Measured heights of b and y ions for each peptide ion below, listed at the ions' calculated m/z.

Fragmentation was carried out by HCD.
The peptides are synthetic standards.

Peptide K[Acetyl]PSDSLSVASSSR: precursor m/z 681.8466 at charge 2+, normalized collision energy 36
175.119	11	y1
262.151	4	y2
268.166	34	b2
349.183	7	y3
355.198	16	b3
436.215	17	y4
470.225	11	b4
507.252	36	y5
557.257	5	b5
596.794	23	y12++
606.321	26	y6
693.353	84	y7
757.373	1	b7
806.437	31	y8
893.469	62	y9
1008.496	43	y10
1095.528	100	y11
1192.580	93	y12

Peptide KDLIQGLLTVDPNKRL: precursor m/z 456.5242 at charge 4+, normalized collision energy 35
132.102	6	y1
244.129	19	b2
288.203	4	y2
299.682	8	b5++
314.200	44	y5++
328.192	4	b6++
357.213	29	b3
371.714	17	y6++
416.298	4	y3
421.248	17	y7++
470.297	33	b4
471.772	64	y8++
527.323	2	y14+++
528.314	52	y9++
530.341	7	y4
584.856	4	y10++
598.356	3	b5
613.367	16	y11++
627.394	100	y5
655.377	28	b6
742.421	33	y6
768.461	7	b7
841.489	16	y7
942.537	15	y8
1055.621	2	y9

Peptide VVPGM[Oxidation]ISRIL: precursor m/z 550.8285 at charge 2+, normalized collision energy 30
132.102	2	y1
199.144	5	b2
374.723	1	y6++
451.760	100	y8++
488.319	5	y4
501.294	1	y9++
601.403	4	y5
748.439	3	y6
805.460	8	y7
902.513	17	y8

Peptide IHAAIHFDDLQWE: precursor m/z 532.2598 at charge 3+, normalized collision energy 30
148.060	61	y1
251.150	46	b2
322.187	14	b3
334.140	41	y2
393.224	10	b4
395.722	2	b7++
453.235	8	b8++
506.309	7	b5
510.749	100	b9++
567.291	44	b10++
575.282	10	y4
631.320	40	b11++
643.367	8	b6
724.359	3	b12++
790.436	4	b7
905.463	3	b8
1020.490	14	b9
1133.574	19	b10
1261.632	9	b11

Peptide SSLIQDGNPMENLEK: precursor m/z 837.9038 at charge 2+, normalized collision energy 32
147.113	9	y1
175.071	9	b2
276.155	12	y2
288.155	80	b3
389.239	11	y3
401.239	21	b4
430.713	5	y7++
503.282	30	y4
529.298	3	b5
632.325	17	y5
637.788	5	y11++
644.325	2	b6
694.330	3	y12++
763.365	6	y6
815.389	3	b8
860.418	100	y7
974.461	11	y8
1031.483	45	y9
1146.510	65	y10
1274.568	45	y11
1387.652	14	y12

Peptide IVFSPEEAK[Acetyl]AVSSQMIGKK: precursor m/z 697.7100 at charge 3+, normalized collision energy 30
147.113	10	y1
213.160	54	b2
332.229	15	y3
360.228	7	b3
445.313	6	y4
447.260	3	b4
489.276	1	y9++
576.354	4	y5
609.847	1	y11++
645.366	4	y12++
704.412	2	y6
709.887	7	y13++
774.409	5	y14++
791.444	8	y7
822.935	100	y15++
866.451	39	y16++
873.435	2	b8
878.476	26	y8
939.985	90	y17++
977.545	16	y9
989.519	13	y18++
1048.582	28	y10
1218.688	9	y11
1289.725	9	y12
1418.767	4	y13
1547.810	1	y14

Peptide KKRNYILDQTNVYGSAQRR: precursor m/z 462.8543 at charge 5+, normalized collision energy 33
129.102	11	b2++
175.119	15	y1
265.662	2	y4++
279.816	2	y7+++
309.178	4	y5++
337.688	74	y6++
344.538	2	b8+++
345.706	1	b5++
402.248	16	b6++
419.220	100	y7++
458.790	15	b7++
468.754	42	y8++
516.303	35	b8++
525.776	28	y9++
576.299	6	y10++
580.333	18	b9++
630.857	6	b10++
640.329	1	y11++
674.369	3	y6
687.878	7	b11++
690.405	2	b5
803.489	3	b6
916.573	2	b7
1031.600	2	b8

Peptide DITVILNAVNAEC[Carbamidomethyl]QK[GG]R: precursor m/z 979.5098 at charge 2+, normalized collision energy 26
175.119	16	y1
229.118	7	b2
330.166	29	b3
417.257	8	y2
429.234	75	b4
542.318	84	b5
545.315	9	y3
652.312	4	y10++
655.403	29	b6
705.346	25	y4
708.854	19	y11++
765.396	29	y12++
769.445	11	b7
814.930	19	y13++
834.389	28	y5
840.483	44	b8
865.454	29	y14++
905.426	32	y6
921.996	4	y15++
939.551	18	b9
1019.469	100	y7
1053.594	3	b10
1118.537	73	y8
1124.631	14	b11
1189.574	53	y9
1253.674	3	b12
1303.617	98	y10
1416.701	82	y11
1529.785	32	y12
1628.854	2	y13
1783.901	4	b15

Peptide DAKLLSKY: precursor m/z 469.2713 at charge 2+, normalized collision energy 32
182.081	100	y1
187.071	10	b2
310.176	17	y2
376.239	15	y6++
397.208	16	y3
411.758	9	y7++
428.250	29	b4
510.292	11	y4
541.334	13	b5
623.376	19	y5
628.366	13	b6
751.471	9	y6

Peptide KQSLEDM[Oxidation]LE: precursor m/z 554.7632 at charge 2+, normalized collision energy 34
148.060	100	y1
257.161	10	b2
261.145	53	y2
293.663	2	b5++
344.193	8	b3
351.177	16	b6++
408.180	4	y3
424.695	12	b7++
457.277	14	b4
586.320	15	b5
701.346	52	b6
848.382	44	b7
961.466	8	b8

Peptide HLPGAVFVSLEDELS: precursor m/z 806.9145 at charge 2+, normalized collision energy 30
106.050	3	y1
110.071	5	Imm-H
219.134	31	y2
251.150	57	b2
348.177	2	y3
361.703	12	b7++
405.224	2	b4
411.237	22	b8++
454.753	19	b9++
463.203	2	y4
476.262	12	b5
511.295	5	b10++
575.330	59	b6
575.816	8	b11++
592.246	2	y5
633.330	4	b12++
697.851	3	b13++
705.330	1	y6
722.398	47	b7
792.362	3	y7
821.467	100	b8
908.499	34	b9
1021.583	20	b10
1038.499	1	y9
1150.625	27	b11
1265.652	23	b12
1362.679	2	y13
1394.695	59	b13